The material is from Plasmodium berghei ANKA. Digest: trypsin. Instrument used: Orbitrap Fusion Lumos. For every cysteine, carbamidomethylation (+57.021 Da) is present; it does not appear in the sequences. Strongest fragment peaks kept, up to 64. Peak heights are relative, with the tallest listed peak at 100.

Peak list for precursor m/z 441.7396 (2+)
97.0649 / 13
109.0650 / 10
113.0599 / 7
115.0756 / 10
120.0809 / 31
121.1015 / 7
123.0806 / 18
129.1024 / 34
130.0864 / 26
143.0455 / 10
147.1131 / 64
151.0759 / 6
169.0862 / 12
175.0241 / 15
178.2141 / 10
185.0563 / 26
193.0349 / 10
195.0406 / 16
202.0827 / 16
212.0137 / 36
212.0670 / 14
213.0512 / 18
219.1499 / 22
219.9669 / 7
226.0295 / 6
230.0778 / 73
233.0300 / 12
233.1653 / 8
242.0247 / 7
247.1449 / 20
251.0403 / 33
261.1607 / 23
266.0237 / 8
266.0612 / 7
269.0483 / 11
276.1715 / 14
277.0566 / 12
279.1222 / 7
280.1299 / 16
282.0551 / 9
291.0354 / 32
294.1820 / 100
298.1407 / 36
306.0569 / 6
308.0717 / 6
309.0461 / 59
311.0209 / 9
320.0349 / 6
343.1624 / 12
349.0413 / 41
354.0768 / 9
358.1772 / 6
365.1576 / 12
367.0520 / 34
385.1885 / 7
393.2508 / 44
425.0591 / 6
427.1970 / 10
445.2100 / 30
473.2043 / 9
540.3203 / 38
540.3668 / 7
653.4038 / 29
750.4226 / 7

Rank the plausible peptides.
DNLFVFK - firm, 99%

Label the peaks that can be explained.
147.11 -> y1; 294.18 -> y2; 393.25 -> y3; 540.32 -> y4; 653.40 -> y5; 230.08 -> b2; 343.16 -> b3; 129.10 -> y1-H2O; 130.09 -> y1-NH3; 276.17 -> y2-H2O; 750.42 -> y6-NH3; 212.07 -> b2-H2O; 213.05 -> b2-NH3; 473.20 -> b4-NH3; 202.08 -> a2; 120.08 -> imm. F

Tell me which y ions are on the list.
y1, y2, y3, y4 and y5.